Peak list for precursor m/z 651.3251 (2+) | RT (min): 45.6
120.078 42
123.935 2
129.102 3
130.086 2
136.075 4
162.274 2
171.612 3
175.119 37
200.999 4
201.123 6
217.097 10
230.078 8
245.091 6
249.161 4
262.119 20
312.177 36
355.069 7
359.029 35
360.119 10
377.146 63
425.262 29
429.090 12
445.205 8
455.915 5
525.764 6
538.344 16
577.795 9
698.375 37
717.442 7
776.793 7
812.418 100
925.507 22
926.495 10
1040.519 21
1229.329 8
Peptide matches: {"FNDINC[Carbamidomethyl]ILHR": 0.99}
PTMs: carbamidomethylation on C6
Formula: C56H88N18O16S
Calculated mass: 1300.6346 Da
Error: +0.8 ppm
Matched intensity: 65%
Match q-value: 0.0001
Organism: Plasmodium falciparum
Observed mass: 1300.636 Da
Stretches of unproven order: none
Annotated peaks: 175.119 is y(1), 312.177 is y(2), 425.262 is y(3), 538.344 is y(4), 698.375 is y(5), 812.418 is y(6), 925.507 is y(7), 577.795 is y(9) 2+, 262.119 is b(2), 377.146 is b(3), 245.091 is b(2)-NH3, 360.119 is b(3)-NH3, 230.078 is internal ND

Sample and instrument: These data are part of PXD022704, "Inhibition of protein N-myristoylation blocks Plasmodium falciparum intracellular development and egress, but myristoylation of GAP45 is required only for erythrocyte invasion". Sampled organism(s): Plasmodium falciparum 3D7. The study tests how inhibiting N-myristoyltransferase with IMP-1002 during schizogony affects protein myristoylation in synchronized blood-stage Plasmodium falciparum. Parasites were metabolically labelled with the myristic acid analogue YnMyr for 11 hours (34 to 45 hours post-invasion) in the presence of IMP-1002 or DMSO. Labelled proteins were click-tagged, enriched on neutravidin and quantified label-free, with 3 biological replicates each injected 3 times. Conditions of this sample: strain: 3D7; material: schizont-stage parasites (saponin-lysed infected erythrocytes); treatment: vehicle (DMSO); time: 11 hours labelling, 34 to 45 hours post-invasion; medium: RPMI 1640 with Albumax II; extract: YnMyr-labelled proteins, neutravidin enriched. The digestion used trypsin. Spectra were acquired on Q Exactive.